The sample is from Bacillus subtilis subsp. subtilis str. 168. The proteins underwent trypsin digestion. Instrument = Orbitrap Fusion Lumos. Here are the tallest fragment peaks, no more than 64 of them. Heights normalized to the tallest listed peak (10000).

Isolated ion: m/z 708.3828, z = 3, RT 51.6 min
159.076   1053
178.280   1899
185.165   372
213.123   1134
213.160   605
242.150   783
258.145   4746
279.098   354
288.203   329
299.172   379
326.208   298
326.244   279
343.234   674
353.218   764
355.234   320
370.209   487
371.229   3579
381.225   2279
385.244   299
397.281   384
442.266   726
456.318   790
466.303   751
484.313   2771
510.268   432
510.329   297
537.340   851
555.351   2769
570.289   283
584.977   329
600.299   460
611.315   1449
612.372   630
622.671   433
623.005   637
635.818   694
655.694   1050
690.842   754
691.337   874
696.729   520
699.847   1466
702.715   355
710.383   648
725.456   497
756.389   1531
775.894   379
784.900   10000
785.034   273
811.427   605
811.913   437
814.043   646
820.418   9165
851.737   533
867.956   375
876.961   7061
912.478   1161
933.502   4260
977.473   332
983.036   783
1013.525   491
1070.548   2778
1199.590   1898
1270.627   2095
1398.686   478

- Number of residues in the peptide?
  Number of residues: 21.

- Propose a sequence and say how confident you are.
  SAVLLAGLQAEGTTTVTEPHK (confidence 99%)

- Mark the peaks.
  784.900: y15^2+, 820.418: y16^2+, 876.961: y17^2+, 258.145: b3, 933.502: y18^2+, 371.229: b4, 1070.548: y10, 484.313: b5, 555.351: b6, 381.225: y3, 1270.627: y12, 1199.590: y11, 756.389: y14^2+, 699.847: y13^2+, 611.315: y5, 912.478: y8, 159.076: b2, 655.694: y19^3+, 691.337: y13-17^2+, 537.340: b6-18, 456.318: a5, 242.150: internal LQ, 983.036: y19^2+, 353.218: b4-18, 690.842: y13-18^2+, 466.303: b5-18, 635.818: y12^2+, 343.234: a4, 710.383: y6, 623.005: y18^3+ isotope, 612.372: b7, 213.160: internal VL, 811.427: y7, 725.456: b8, 1013.525: y9, 370.209: internal AGLQ, 1398.686: y13, 600.299: y11^2+, 811.913: y16-17^2+, 622.671: y18^3+, 510.268: y4, 397.281: internal AVLL, 299.172: internal GLQ, 775.894: y15-18^2+, 867.956: y17-18^2+, 185.165: internal VL-28, 355.234: internal LLAG, 326.244: internal VLL